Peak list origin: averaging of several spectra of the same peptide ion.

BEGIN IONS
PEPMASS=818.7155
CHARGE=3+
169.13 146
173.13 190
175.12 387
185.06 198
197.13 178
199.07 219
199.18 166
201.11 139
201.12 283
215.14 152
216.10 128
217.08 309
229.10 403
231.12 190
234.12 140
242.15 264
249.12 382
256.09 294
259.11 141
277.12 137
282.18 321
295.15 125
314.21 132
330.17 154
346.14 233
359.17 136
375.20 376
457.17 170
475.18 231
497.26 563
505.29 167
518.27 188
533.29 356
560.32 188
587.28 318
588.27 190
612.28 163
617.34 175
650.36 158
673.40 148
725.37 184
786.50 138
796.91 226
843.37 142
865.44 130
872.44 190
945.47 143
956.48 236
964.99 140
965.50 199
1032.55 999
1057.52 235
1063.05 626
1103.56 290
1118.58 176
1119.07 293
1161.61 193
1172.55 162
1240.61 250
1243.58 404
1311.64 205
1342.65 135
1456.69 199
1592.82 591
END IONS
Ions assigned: y1 +R at 175.12, y4 +HGQ at 497.26, y5 +D at 612.28, y6 +L at 725.37, y7 +F at 872.44, y9 +NA at 1057.52, y10 +D at 1172.55, y11 +A at 1243.58, y12 +V at 1342.65, b2-H2O at 185.06, b3-H2O at 256.09
Potential peptides: {"DSATSQFFIN[Deamidated]VADNAFLDHGQR": 0.85, "other": 0.15}
Elemental formula: C107H156N30O37
Intensity explained: 19%
Protein match: Peptidyl-prolyl cis-trans isomerase A (ppiA, P0AFL3)
Location: 121-142
Stretches of unproven order: D1-N10, N14-A15, H19-Q21

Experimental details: The analysed material came from Escherichia coli. Fragment ions were generated by HCD.